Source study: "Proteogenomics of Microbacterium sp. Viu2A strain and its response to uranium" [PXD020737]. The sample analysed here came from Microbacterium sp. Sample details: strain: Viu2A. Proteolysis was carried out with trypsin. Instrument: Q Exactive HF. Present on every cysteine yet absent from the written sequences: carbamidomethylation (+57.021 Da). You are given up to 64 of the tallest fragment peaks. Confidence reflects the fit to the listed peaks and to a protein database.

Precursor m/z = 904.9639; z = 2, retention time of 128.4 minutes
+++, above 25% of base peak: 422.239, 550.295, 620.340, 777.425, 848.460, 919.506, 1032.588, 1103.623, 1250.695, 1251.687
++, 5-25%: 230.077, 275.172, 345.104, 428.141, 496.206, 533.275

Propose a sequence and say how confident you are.
GGDDTLFALAAGAVQFGAK
Confidence: very strong, 99%

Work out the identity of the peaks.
{"b_3": 230.077, "y_3": 275.172, "b_4": 345.104, "y_4": 422.239, "b_5-H2O": 428.141, "y_5-NH3": 533.275, "y_5": 550.295, "y_8": 777.425, "y_9": 848.460, "y_10": 919.506, "y_11": 1032.588, "y_12": 1103.623, "y_13": 1250.695}